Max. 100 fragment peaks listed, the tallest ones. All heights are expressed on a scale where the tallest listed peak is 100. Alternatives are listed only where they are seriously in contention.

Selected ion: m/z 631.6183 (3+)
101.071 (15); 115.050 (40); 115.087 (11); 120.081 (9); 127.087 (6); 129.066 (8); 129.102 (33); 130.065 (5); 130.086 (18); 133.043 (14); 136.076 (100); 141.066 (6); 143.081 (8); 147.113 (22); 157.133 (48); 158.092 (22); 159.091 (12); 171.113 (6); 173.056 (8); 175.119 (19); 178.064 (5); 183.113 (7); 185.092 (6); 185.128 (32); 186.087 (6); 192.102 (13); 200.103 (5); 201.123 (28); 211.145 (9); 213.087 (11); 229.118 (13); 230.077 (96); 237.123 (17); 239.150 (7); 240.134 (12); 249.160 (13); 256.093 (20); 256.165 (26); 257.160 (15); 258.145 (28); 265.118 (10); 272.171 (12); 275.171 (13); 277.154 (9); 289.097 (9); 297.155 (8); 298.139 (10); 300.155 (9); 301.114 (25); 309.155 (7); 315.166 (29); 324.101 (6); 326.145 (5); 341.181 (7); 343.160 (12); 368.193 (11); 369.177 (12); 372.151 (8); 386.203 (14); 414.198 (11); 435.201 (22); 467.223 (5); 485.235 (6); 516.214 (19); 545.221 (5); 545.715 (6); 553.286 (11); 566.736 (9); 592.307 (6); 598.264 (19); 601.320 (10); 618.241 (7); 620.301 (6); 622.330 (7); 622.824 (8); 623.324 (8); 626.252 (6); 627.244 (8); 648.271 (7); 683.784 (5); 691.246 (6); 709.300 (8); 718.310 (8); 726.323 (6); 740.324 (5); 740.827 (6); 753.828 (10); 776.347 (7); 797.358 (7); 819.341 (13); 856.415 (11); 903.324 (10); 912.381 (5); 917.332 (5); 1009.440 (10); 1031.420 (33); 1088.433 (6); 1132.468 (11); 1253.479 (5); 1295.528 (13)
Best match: GGDLAAIYTPDAQYC(cam)QK, carrying a sodium ion in place of a proton (+21.982 Da) at an undetermined site, fairly confident, 90%
Source protein: Plasma kallikrein (Klkb1, P26262) | Protein positions: 33-49 | Protein's organism: Mus musculus
Fragment annotation:
147.113: y1
275.171: y2
435.201: y3
598.264: y4
726.323: y5
797.358: y6
1031.420: y8
516.214: y8²⁺
1132.468: y9
566.736: y9²⁺
1295.528: y10
648.271: y10²⁺
740.324: y12²⁺
115.050: b2
230.077: b3
343.160: b4
414.198: b5
485.235: b6
129.102: y1-H2O
130.086: y1-NH3
257.160: y2-H2O
258.145: y2-NH3
709.300: y5-NH3
467.223: b6-H2O
315.166: a4
386.203: a5
256.165: internal LAA
300.155: internal DLA
101.071: Q immonium
133.043: C(cam) immonium
136.076: Y immonium
740.827: y12²⁺+i

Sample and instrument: The sample was taken from Mus musculus. The protease here was trypsin. Acquisition was done on Q Exactive.